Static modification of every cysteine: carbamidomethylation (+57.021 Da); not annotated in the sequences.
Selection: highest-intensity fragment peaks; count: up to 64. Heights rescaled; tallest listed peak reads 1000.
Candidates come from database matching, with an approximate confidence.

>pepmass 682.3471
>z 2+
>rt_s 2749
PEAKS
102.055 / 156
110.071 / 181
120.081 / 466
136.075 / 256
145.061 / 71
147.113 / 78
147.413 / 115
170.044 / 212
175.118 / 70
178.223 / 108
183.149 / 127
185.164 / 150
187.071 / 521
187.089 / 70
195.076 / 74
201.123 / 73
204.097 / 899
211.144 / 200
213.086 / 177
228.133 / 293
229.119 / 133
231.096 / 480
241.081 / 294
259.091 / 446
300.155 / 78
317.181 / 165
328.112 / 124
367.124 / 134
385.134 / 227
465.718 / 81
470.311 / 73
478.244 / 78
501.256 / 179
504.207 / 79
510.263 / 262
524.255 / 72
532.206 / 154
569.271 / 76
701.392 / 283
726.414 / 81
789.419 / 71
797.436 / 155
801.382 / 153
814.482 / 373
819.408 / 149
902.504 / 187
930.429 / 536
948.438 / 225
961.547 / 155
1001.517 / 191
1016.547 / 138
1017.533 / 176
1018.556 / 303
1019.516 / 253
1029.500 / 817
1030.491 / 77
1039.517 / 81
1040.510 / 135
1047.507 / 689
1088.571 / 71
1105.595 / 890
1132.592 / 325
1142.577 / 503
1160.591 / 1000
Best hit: EESGFLREVLNA, confident, 99%
Mods: none; Formula: C59H94N16O21; Calculated mass: 1362.6779 Da; Mass error: +1.2 ppm; Intensity explained: 74%; Cleavages seen: 8 of 11; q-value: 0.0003; Cleavage: one end was not made by the enzyme; Residues the ladder does not order: R7-E8, N11-A12
Ions assigned: a1 102.055 | immonium F 120.081 | int SG 145.061 | y2-NH3 187.071 | int EV-CO 201.123 | y2 204.097 | int LN 228.133 | int EV 229.119 | a2 231.096 | b2-H2O 241.081 | b2 259.091 | y3-NH3 300.155 | y3 317.181 | b3-H2O 328.112 | b4-H2O 385.134 | b8-H2O++ 465.718 | b9++ 524.255 | b5-H2O 532.206 | y6 701.392 | b7-H2O 801.382 | y7 814.482 | b8-H2O 930.429 | b8 948.438 | y8 961.547 | y9 1018.556 | a9 1019.516 | b9-H2O 1029.500 | b9-H2O 13C 1030.491 | b9 1047.507 | y10-NH3 1088.571 | y10 1105.595 | a10 1132.592 | b10-H2O 1142.577 | b10 1160.591

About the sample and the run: Conditions of this sample: run type: standard; material: synthetic tryptic peptide pool. The fragmentation method was HCD, and the measurements were made on Orbitrap Fusion ETD. The sample consists of synthetic peptides.